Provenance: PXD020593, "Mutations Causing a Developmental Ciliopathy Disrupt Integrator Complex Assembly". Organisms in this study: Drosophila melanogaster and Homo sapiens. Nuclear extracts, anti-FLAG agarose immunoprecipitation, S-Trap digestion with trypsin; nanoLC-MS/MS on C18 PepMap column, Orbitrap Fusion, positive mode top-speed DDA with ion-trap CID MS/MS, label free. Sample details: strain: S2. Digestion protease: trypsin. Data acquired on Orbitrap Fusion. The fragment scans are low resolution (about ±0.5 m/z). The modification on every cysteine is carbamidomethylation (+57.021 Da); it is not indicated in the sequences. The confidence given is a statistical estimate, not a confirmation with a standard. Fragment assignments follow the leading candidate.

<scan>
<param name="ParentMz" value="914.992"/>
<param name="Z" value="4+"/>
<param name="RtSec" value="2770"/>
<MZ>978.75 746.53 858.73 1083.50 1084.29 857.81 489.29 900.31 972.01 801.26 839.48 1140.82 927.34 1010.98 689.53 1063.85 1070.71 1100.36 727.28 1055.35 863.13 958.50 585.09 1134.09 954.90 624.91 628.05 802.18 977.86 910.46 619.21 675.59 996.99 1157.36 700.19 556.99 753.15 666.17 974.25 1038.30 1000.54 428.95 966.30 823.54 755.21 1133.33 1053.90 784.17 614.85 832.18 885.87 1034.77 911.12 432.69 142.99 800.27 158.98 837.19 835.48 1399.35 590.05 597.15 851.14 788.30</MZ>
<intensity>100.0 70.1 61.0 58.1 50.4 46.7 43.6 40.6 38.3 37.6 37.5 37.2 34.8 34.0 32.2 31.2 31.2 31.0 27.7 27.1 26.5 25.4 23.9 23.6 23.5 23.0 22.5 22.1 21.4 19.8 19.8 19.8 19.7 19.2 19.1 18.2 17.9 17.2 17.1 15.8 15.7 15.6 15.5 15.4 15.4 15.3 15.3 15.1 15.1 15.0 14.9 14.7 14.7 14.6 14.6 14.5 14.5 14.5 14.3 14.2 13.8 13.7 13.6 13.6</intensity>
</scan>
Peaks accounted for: b7²⁺ 432.69 | b8²⁺ 489.29 | b11²⁺ 624.91 | b12²⁺ 689.53 | b6 727.28 | b13²⁺ 746.53 | y16²⁺ 857.81 | p-H2O⁴⁺ 910.46 | b17²⁺ 972.01 | y18²⁺ 978.75 | y20²⁺ 1083.50 | y21²⁺ 1140.82 | b21²⁺ 1157.36 | b26²⁺ 1399.35
Best match: HSFEIIHLLTGENPLQILVSAIINSGPREDSTR
ID confidence: fairly confident
Calculated monoisotopic mass: 3655.9322 Da | Bonds covered: 10 of 32 | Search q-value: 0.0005 | From protein: Small ribosomal subunit protein uS7A (RpS5a, Q24186) | Taxon: Drosophila melanogaster | Measured neutral mass: 3655.939 Da